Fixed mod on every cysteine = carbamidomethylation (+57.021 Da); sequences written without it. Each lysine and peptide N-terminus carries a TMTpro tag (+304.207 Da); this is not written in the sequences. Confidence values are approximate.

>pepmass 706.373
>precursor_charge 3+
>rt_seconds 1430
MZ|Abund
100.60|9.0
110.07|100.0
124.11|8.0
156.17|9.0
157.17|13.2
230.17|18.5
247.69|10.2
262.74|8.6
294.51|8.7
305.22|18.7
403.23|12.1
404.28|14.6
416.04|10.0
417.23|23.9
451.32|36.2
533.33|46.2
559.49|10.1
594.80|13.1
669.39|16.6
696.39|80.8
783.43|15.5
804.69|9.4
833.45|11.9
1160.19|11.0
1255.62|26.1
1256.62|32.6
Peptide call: VEYHAGGSTQNSMK (prob. 0.99)
Mods: only the fixed ones | Chemical formula: C78[13C]14H147N21[15N]4O29S | Calculated monoisotopic mass: 2116.0868 Da | Intensity explained: 66% | Cleavages seen: 7 of 13 | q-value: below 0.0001 | Source protein: Adenosine kinase (Adk, P55264) | Position in protein: 74-87 | Taxon: Mus musculus
Fragment assignments: 110.07 [imm. H], 696.39 [b3], 533.33 [b2], 451.32 [y1], 417.23 [b4 2+], 305.22 [intact tag], 669.39 [y3], 783.43 [y4], 404.28 [b1], 594.80 [b9-H2O 2+], 833.45 [b4]

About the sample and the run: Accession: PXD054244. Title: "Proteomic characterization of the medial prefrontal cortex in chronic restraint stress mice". Material from Mus musculus was analysed. The sample: material: medial prefrontal cortex. The digesting enzyme was trypsin. The mass spectrometer used for acquisition was Orbitrap Fusion Lumos.